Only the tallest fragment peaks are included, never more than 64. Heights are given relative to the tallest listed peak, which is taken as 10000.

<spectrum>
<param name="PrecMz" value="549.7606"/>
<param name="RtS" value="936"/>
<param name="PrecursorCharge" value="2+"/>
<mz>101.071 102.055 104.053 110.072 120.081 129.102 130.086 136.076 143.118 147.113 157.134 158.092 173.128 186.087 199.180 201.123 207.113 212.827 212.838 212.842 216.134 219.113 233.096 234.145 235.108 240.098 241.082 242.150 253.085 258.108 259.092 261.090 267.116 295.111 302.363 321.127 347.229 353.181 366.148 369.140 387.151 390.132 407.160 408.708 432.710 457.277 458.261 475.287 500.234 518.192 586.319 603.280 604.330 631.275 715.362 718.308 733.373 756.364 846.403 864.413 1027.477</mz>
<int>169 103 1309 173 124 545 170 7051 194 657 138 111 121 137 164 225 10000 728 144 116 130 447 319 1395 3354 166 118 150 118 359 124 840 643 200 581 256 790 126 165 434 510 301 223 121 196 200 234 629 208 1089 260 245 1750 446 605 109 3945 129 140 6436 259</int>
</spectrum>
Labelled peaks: {"y(1) +K": 147.11, "y(2) +S": 234.15, "y(3) +I": 347.23, "y(4) +Q": 475.29, "y(5) +E": 604.33, "y(6) +E": 733.37, "y(7) +M": 864.41, "y(7) 2+": 432.71, "y(8) +Y": 1027.48, "b(2) +AY": 235.11, "b(3) +M": 366.15, "y(1)-H2O": 129.10, "y(1)-NH3": 130.09, "y(2)-H2O": 216.13, "y(4)-H2O": 457.28, "y(4)-NH3": 458.26, "y(5)-H2O": 586.32, "y(6)-H2O": 715.36, "y(7)-H2O": 846.40, "a(2)": 207.11, "internal IS-CO": 173.13, "internal IS": 201.12, "internal ME-CO": 233.10, "internal EQ-H2O": 240.10, "internal EE-H2O": 241.08, "internal QI": 242.15, "internal EQ": 258.11, "internal EE": 259.09, "internal ME": 261.09, "internal YM-CO": 267.12, "internal YM": 295.11, "internal EEQ-H2O": 369.14, "internal EEQ": 387.15, "internal MEE": 390.13, "internal EEQI": 500.23, "internal MEEQ": 518.19, "imm Q": 101.07, "imm E": 102.06, "imm M": 104.05, "imm Y": 136.08}
Rank 1: AYMEEQISK, probability 99%
Mods: none
Share of listed intensity explained: 91%
Backbone bonds with an ion: 8 of 8
Measured neutral mass: 1097.507 Da
Order not fixed by the main ion series: none

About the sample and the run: Organism(s): Legionella pneumophila. Digestion was done with trypsin. Setup: Q Exactive, HCD.